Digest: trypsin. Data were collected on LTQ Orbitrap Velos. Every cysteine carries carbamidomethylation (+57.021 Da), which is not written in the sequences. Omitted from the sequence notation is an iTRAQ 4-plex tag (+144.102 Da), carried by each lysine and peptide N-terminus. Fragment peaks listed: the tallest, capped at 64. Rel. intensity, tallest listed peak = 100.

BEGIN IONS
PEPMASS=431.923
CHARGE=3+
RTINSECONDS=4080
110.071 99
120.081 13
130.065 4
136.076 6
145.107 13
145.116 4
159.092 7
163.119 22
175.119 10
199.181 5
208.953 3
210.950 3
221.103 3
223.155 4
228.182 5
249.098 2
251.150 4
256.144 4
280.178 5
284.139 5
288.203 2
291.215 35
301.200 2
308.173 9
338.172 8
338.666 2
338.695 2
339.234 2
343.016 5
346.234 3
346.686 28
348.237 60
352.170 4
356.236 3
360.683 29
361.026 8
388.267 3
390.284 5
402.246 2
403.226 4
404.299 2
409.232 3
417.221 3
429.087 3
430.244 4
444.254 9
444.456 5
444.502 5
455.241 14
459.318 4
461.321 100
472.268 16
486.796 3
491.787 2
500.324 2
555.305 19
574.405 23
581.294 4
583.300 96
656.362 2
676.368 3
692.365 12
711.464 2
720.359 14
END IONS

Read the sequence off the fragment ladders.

Precursor m/z = 431.923, charge = 3+, neutral mass = 1292.747 Da.

y-ion series, C-terminus onward, starting at 19.018 (water plus a proton):
y1 291.215: +272.197 = K(+144.10)
y2 348.237: +57.022 = G
y3 461.321: +113.084 = L/I
y4 574.405: +113.084 = L/I
y5 711.464: +137.059 = H
From: last y ion; to: whole peptide (MH+); difference: 582.29 = residues not identified by this step

We read the b series from the N-terminus, starting from a proton (1.007):
b1 308.173: +307.166 = Y with the terminal +144.10
b2 455.241: +147.068 = F
b3 583.300: +128.059 = Q
b4 720.359: +137.059 = H

The matched peptide reads YFQHLLGK and has a calculated mass of 1292.748 Da. Note that the steps do not separate L from I.

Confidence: 99%
Labelled peaks: 291.22: y1; 348.24: y2; 461.32: y3; 574.41: y4; 711.46: y5; 356.24: y5++; 308.17: b1; 455.24: b2; 583.30: b3; 720.36: b4; 360.68: b4++; 417.22: b5++; 352.17: b4-NH3++; 280.18: a1; 555.31: a3; 692.37: a4; 223.16: int. HL-CO; 251.15: int. HL; 110.07: immonium H; 120.08: immonium F; 136.08: immonium Y